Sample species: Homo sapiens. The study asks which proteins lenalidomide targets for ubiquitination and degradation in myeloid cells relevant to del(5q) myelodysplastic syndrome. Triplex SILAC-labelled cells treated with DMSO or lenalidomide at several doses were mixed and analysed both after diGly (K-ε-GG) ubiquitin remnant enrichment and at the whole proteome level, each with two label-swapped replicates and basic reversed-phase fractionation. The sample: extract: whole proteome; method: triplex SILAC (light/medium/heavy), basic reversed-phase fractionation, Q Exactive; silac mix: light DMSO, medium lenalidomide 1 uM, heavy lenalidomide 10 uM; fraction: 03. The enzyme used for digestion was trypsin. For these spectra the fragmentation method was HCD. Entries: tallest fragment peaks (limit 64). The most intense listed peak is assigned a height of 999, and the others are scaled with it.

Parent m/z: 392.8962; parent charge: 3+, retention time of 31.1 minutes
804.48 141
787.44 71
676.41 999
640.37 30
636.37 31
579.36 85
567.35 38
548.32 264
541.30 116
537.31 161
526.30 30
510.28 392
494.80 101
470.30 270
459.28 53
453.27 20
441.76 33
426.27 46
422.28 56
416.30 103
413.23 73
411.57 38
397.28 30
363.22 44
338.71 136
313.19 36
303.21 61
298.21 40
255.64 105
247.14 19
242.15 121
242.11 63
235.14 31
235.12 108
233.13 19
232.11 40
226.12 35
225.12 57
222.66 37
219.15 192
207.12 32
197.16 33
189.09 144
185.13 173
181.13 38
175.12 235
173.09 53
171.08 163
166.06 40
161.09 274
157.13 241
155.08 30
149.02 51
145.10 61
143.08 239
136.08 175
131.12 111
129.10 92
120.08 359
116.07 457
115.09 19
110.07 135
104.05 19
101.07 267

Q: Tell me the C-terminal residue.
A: Residue: arginine (R).

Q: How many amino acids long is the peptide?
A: The peptide is 10 residues long.

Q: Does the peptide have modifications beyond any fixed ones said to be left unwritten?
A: None.

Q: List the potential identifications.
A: STALQPYIKR
ID confidence: very strong, 99%

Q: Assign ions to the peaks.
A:
- 101.07: imm Q
- 136.08: imm Y
- 161.09: a2
- 171.08: b2-H2O
- 175.12: y1
- 189.09: b2
- 242.11: b3-H2O
- 303.21: y2
- 313.19: internal ALQ
- 338.71: y5²⁺
- 416.30: y3
- 459.28: y7²⁺
- 494.80: y8²⁺
- 579.36: y4
- 676.41: y5
- 804.48: y6

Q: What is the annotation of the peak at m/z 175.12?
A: m/z 175.12: y1, the last residue (R), charge 1+.

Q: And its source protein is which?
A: Rho GTPase-activating protein 35 (ARHGAP35, Q9NRY4), residues 110 to 119.

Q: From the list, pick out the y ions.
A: y1, y2, y3, y4, y5, y6, y7 and y8.

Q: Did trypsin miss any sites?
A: The enzyme failed to cut after K9, giving a count of 1.